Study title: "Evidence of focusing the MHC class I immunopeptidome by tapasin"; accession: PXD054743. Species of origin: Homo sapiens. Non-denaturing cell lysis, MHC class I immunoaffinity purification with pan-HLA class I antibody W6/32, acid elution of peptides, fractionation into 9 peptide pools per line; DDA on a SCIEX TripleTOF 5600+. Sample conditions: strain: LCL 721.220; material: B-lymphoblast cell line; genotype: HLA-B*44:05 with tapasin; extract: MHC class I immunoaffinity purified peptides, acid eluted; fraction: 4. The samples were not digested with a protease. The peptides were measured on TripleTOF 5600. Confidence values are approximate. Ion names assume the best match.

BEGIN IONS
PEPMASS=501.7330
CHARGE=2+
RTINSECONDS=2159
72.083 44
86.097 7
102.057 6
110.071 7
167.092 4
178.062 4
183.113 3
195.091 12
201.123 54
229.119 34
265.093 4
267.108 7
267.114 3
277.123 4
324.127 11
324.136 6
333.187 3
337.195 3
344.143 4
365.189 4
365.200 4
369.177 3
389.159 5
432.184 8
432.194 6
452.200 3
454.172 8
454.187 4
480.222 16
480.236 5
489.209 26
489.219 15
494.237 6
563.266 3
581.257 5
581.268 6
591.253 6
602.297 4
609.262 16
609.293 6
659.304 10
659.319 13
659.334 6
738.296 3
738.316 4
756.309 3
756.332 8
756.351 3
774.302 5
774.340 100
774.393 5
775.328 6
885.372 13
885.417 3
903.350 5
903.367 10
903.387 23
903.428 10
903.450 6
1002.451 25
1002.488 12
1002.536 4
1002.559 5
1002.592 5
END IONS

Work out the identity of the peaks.
432.184 = y3, 489.209 = y4, 602.297 = y5, 659.319 = y6, 774.340 = y7, 903.387 = y8, 452.200 = y8^2, 229.119 = b2, 344.143 = b3, 277.123 = y2-H2O, 756.332 = y7-H2O, 885.372 = y8-H2O, 201.123 = a2, 1002.451 = parent, 267.108 = internal-HE, 72.083 = immonium V, 86.097 = immonium L/I, 110.071 = immonium H

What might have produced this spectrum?
VEDGIGHEF
Match confidence: very high, 99%

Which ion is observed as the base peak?
The annotation at m/z 774.340 is y7, which stands for the last 7 residues (DGIGHEF), charge 1+.

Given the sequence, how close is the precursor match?
The theoretical m/z is 501.7300, which gives an error of +6.0 ppm.

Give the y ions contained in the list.
y3, y4, y5, y6, y7 and y8.